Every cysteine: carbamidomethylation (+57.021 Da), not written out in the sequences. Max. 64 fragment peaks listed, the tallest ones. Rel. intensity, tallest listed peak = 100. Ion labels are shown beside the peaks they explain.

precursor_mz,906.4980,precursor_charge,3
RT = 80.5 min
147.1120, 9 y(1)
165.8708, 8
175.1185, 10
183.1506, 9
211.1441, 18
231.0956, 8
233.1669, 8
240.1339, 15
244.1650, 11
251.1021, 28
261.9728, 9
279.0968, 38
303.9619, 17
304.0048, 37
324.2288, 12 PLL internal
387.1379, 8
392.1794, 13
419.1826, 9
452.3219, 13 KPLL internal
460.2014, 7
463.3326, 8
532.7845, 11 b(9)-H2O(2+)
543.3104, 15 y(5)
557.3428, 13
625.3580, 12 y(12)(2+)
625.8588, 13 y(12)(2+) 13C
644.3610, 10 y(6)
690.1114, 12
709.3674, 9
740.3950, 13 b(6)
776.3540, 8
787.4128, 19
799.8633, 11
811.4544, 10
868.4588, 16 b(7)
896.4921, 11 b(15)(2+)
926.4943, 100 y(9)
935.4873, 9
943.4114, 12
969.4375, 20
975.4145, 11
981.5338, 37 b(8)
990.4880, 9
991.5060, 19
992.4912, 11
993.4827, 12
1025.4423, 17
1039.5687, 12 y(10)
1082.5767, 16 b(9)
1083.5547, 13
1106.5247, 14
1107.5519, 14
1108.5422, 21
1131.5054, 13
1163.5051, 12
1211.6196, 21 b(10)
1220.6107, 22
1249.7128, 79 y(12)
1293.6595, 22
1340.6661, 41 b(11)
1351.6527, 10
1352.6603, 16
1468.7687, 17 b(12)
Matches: {"[Acetyl]-AELREVQITEEKPLLPGQTPEVAK": "99%"}
Modifications: acetylation on the N-terminus; Molecular formula: C120H201N31O40; Precursor mass error: +2.7 ppm; Intensity explained: 42%; Bonds covered: 12 of 23; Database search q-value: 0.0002; Source protein: Protein NDRG2 (NDRG2, Q3ZBA8); Organism: Bos taurus; Measured neutral mass: 2716.472 Da; Residues whose order the peaks leave open: A1-V6, P13-L14, P16-Q18, P20-A23

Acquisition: The sample under study is from Bos taurus. Experimental condition: material: hypothalamic arcuate nucleus. Proteolysis: trypsin. The peptide ions were fragmented by HCD; the mass spectrometer was Q Exactive HF.